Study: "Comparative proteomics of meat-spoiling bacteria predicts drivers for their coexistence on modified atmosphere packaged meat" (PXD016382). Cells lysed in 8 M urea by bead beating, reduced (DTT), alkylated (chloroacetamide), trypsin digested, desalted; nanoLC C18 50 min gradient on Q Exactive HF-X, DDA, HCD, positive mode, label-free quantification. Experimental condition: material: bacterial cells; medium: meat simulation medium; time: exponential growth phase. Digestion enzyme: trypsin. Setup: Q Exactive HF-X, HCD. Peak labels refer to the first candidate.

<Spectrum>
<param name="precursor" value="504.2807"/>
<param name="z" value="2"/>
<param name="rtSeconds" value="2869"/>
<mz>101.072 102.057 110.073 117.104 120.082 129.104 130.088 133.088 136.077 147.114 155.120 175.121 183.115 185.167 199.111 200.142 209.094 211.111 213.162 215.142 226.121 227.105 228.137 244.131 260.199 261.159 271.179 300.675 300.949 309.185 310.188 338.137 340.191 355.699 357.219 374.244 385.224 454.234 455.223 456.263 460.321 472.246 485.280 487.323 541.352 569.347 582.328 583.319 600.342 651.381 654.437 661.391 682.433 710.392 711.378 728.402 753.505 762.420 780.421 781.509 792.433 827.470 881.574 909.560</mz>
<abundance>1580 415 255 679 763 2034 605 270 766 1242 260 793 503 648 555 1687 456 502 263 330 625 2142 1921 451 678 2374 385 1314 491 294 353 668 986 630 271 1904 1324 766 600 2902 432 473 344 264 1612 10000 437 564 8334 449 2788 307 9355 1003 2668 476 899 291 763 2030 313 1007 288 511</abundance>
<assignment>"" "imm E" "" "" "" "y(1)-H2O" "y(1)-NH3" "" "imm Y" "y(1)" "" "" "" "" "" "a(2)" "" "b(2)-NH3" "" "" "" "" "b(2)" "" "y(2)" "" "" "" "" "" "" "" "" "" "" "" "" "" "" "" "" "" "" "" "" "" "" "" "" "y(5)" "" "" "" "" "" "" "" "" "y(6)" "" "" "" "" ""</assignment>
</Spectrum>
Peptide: NLEDLYIK
Match probability: 90%
Mods: none; Elemental formula: C46H74N10O15; Monoisotopic mass: 1006.5335 Da; Intensity explained: 14%; Backbone bonds with an ion: 4 of 7; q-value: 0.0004
Probable co-eluting peptide: RLDALIVQPELNK (3+), giving y(2) 261.16, y(3) 374.24, b(3) 385.22, b(4) 456.26, b(5) 569.35, y(5) 600.34, b(6) 682.43, y(6) 728.40, y(7) 827.47, b(8) 909.56